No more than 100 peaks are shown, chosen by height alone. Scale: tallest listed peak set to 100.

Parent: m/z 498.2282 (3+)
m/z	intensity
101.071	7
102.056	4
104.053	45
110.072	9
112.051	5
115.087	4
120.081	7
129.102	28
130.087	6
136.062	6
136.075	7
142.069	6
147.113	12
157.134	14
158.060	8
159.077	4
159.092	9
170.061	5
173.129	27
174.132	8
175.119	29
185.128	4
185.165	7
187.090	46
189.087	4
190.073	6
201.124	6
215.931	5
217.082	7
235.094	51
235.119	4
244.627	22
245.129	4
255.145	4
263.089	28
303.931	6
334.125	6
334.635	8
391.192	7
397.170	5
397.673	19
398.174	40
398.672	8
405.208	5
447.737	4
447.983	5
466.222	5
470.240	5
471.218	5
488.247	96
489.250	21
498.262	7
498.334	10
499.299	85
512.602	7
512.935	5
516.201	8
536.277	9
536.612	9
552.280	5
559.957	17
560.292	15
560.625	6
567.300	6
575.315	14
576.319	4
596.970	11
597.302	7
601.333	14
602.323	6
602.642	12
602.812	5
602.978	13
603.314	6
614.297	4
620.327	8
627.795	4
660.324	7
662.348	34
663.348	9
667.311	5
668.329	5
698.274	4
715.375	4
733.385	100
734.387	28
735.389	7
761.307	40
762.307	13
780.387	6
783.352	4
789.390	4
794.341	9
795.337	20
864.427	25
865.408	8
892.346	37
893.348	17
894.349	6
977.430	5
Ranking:
1. REDDTSGMLPTDR (0.99)
Modified residues: none; Elemental formula: C58H97N19O25S; Error: +0.3 ppm; Share of listed intensity explained: 27%; Backbone bonds with an ion: 7 of 12; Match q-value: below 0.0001; Organism: Mus musculus; Observed mass: 1491.663 Da
Identified fragments:
102.056  imm E
104.053  imm M
175.119  y1
244.627  y4²⁺
245.129  y4²⁺ 13C
391.192  y3
470.240  y4-H2O
471.218  y4-NH3
488.247  y4
489.250  y4 13C
516.201  b4
601.333  y5
761.307  b7
762.307  b7 13C
789.390  y7
892.346  b8
893.348  b8 13C
894.349  b8 13C2

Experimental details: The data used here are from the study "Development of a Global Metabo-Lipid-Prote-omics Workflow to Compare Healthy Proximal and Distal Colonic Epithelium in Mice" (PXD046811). Taxon: Mus musculus. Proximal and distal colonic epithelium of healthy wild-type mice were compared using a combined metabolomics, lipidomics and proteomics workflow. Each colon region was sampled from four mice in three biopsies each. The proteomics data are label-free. Experimental condition: genotype: wild type; health: healthy. Enzymatic digestion was performed using trypsin. Fragmentation: HCD; instrument: Q Exactive HF-X.